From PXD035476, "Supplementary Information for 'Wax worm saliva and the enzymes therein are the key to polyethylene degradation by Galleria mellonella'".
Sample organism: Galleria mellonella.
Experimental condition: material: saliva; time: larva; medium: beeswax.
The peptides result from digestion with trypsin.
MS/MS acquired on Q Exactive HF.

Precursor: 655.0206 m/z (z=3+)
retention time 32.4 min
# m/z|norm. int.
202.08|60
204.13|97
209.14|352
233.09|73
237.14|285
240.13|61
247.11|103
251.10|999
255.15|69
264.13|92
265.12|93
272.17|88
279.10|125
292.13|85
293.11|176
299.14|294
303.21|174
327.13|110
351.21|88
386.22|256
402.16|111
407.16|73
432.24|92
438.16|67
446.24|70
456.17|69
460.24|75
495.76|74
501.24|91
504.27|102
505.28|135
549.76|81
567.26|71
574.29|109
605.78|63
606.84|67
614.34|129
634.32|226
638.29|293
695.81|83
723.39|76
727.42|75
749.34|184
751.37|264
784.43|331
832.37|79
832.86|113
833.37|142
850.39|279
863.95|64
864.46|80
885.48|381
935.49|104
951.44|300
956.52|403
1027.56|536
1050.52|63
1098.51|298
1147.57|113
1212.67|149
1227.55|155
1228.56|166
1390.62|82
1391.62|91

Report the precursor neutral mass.
In daltons, 1962.040, from (m/z − 1.00728) × 3.

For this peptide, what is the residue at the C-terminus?
Arginine (R)

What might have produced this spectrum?
HVNSEAIK(cam)AATGLLDNPR
Confidence in the match: fairly confident, 90%

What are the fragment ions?
202.08 internal NS, 209.14 a2, 237.14 b2, 255.15 y2-NH3, 272.17 y2, 386.22 y3, 402.16 internal NSEA, 460.24 b8-NH3²⁺, 495.76 b9-NH3²⁺, 501.24 y4, 504.27 b9²⁺, 505.28 y10-H2O²⁺, 606.84 y11²⁺, 638.29 b6, 723.39 b14-NH3²⁺, 727.42 y6, 751.37 b7, 784.43 y7, 863.95 y16²⁺, 864.46 y16²⁺ 13C, 885.48 y8, 956.52 y9, 1027.56 y10, 1212.67 y11

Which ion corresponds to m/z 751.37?
The peak at m/z 751.37 is b7: the first 7 residues (HVNSEAI), charge 1+.